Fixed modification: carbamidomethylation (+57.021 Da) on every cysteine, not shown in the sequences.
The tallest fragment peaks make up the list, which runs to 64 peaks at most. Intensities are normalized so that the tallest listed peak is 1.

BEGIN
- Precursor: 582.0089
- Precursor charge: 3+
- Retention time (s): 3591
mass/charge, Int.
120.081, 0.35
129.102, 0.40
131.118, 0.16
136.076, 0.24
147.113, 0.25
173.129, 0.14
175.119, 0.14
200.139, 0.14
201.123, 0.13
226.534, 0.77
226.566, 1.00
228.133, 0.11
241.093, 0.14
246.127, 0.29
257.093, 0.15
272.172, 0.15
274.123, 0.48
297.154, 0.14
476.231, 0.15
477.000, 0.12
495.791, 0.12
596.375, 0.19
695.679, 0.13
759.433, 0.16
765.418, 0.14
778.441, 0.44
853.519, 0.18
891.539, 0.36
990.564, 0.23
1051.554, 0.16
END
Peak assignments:
ion	m/z
y1 +K	147.113
y6	596.375
y9 +GSL	853.519
y10 +H	990.564
y10^2+	495.791
b3 +AGV	228.133
y1-H2O	129.102
a3	200.139
Leading candidate: AGVNISIVHGSLPPAAIK (confidence 0.90)
Modified residues: none | Chemical formula: C79H134N22O22 | Theoretical neutral mass: 1743.0043 Da | Precursor error: +0.3 ppm | Share of listed intensity explained: 22% | Bond coverage: 5 of 17 | Protein: coproporphyrinogen oxidase (FOMPIDRAFT_1025739, S8FAB7) | Order not shown by the fragments: A1-V3, N4-V8, G10-L12, P13-I17

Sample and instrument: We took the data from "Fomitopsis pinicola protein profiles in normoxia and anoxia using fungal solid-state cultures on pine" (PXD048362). This sample is of Fomitopsis pinicola origin. The proteins had been digested by trypsin. Instrument of acquisition: Orbitrap Exploris 480.